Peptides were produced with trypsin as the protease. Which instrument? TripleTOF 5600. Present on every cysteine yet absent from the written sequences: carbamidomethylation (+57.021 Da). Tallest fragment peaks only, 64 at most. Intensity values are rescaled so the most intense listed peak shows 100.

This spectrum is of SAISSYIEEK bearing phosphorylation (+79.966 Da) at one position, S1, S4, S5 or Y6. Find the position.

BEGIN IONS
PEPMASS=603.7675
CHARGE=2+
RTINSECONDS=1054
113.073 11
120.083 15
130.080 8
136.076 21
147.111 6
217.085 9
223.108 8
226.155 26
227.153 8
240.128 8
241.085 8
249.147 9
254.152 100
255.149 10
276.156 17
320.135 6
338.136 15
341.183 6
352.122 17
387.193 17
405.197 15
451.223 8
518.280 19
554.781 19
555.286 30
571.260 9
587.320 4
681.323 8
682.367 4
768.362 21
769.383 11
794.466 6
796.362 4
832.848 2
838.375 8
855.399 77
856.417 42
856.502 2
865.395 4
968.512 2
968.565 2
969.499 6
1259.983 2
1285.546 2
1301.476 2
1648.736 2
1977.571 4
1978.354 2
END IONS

Site: S1. Peptide: S[Phospho]AISSYIEEK. b3+ at 352.122, y7+ at 855.399 and y8+ at 968.512: consistent with S1, not with S4. On the basis of b3+ at 352.122, y7+ at 855.399 and y8+ at 968.512, the site that fits is S1, not S5. The evidence from b3+ at 352.122, y7+ at 855.399 and y8+ at 968.512 fits S1 and not Y6.

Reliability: 99%
Peaks accounted for: 136.08: imm. Y, 147.11: y1+, 254.15: b3-H3PO4+, 276.16: y2+, 338.14: internal-SSY, 341.18: y5++, 352.12: b3+, 387.19: y3-H2O+, 405.20: y3+, 518.28: y4+, 554.78: precursor-H3PO4++, 838.38: y7-NH3+, 855.40: y7+, 968.51: y8+